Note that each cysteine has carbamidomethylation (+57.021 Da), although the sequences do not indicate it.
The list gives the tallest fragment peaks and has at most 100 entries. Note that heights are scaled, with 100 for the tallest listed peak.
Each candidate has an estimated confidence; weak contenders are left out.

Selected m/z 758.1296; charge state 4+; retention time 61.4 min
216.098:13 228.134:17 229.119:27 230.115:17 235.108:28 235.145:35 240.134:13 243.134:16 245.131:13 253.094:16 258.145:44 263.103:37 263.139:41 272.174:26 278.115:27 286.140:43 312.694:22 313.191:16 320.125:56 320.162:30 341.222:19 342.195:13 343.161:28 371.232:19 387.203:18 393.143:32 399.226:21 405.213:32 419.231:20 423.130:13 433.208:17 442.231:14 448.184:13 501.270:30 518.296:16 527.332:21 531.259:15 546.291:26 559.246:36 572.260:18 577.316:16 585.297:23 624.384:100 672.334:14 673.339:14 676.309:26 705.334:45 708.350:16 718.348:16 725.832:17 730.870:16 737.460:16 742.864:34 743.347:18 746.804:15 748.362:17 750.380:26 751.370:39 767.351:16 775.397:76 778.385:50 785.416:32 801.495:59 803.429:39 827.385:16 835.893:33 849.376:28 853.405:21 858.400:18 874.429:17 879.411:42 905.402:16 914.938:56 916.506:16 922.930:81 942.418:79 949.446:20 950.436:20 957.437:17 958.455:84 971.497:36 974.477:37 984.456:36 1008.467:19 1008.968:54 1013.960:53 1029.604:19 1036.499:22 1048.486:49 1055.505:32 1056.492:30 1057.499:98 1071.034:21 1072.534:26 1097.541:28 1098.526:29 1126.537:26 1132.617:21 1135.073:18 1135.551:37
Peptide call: GVYNDLVQAQLLESHDDHEELPPLAAR
Assignment confidence: 90%
Molecular formula: C132H205N37O45 | Error: +0.1 ppm | Matched intensity: 19% | Backbone bonds with an ion: 12 of 26
Annotation: 527.332 -> y5 | 624.384 -> y6 +P | 312.694 -> y6²⁺ | 737.460 -> y7 +L | 1132.617 -> y10 +HEE | 750.380 -> y13²⁺ +HDD | 858.400 -> y15²⁺ +ES | 914.938 -> y16²⁺ +L | 971.497 -> y17²⁺ +L | 1071.034 -> y19²⁺ +AQ | 1135.073 -> y20²⁺ +Q | 958.455 -> y25³⁺ | 320.162 -> b3 +GVY | 949.446 -> b17²⁺ | 1126.537 -> y20-NH3²⁺ | 1008.968 -> b18-H2O²⁺

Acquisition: Protease: trypsin. Precursor fragmentation: HCD.